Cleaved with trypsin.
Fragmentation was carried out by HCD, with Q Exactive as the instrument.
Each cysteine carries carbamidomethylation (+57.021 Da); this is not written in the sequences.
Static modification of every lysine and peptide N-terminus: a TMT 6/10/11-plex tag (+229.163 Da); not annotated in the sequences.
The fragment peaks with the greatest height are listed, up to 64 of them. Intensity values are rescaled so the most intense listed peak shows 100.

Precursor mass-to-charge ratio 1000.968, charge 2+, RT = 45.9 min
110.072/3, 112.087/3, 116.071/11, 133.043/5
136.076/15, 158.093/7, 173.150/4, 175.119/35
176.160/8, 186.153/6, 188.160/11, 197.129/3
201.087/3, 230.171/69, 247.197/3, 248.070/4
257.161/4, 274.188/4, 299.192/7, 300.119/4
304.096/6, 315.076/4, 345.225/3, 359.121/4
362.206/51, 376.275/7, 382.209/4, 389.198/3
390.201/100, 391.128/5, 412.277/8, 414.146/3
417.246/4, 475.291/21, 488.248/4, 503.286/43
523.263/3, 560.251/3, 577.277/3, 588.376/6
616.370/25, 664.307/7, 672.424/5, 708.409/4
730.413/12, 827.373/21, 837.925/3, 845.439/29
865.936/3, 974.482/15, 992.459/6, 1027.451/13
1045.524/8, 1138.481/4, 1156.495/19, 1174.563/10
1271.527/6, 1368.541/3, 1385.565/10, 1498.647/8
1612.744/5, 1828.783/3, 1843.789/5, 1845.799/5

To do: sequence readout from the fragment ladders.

The precursor m/z of 1000.968 at charge 2+ translates to a neutral mass of 1999.921 Da.

Start at 19.018 (water plus a proton) and follow the y series from the C-terminus:
y1 175.119: +156.101 = R
y2 274.188: +99.069 = V
y3 417.246: +143.058 = E(+14.02)
y4 577.277: +160.031 = C(+57.02)
y5 664.307: +87.030 = S
y6 827.373: +163.066 = Y
y8 1027.451: +200.078 = tentatively A + E, order unknown
y9 1156.495: +129.044 = E
y10 1271.527: +115.032 = D
y11 1385.565: +114.038 = N
y12 1498.647: +113.082 = L/I
Subtract the last y ion from the whole peptide (MH+): 502.28 = tentatively C(+57.02) + L/I, or S + W, after taking off the terminal +229.16, order unknown

b series | from N-terminus | start H+ (1.007):
b1 390.201: +389.194 = C(+57.02) with the terminal +229.16
b2 503.286: +113.085 = L/I
b3 616.370: +113.084 = L/I
b4 730.413: +114.043 = N
b5 845.439: +115.026 = D
b6 974.482: +129.043 = E
b7 1045.524: +71.042 = A
b8 1174.563: +129.039 = E

This spectrum was matched to CLLNDEAEYSCE(+14.02)VR, which has a computed mass of 1999.918 Da. Note that the steps do not separate L from I.

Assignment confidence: 90%
Annotated peaks:
mz,ion
175.119,y1+ +R
274.188,y2+ +V
417.246,y3+ +E(+14.02)
577.277,y4+ +C
664.307,y5+ +S
827.373,y6+ +Y
1027.451,y8+ +AE
1156.495,y9+ +E
1271.527,y10+ +D
1385.565,y11+ +N
1498.647,y12+ +L
390.201,b1+ +C
503.286,b2+ +L
616.370,b3+ +L
730.413,b4+ +N
845.439,b5+ +D
974.482,b6+ +E
1045.524,b7+ +A
1174.563,b8+ +E
158.093,y1-NH3+
257.161,y2-NH3+
560.251,y4-NH3+
1138.481,y9-H2O+
1368.541,y11-NH3+
362.206,a1+
475.291,a2+
588.376,a3+
992.459,precursor-NH3++
201.087,int(EA)
248.070,int(SC)
304.096,int(CE(+14.02))
359.121,int(NDE)
391.128,int(SCE(+14.02))
112.087,immonium R-NH3
133.043,immonium C(cam)
136.076,immonium Y
230.171,tag ion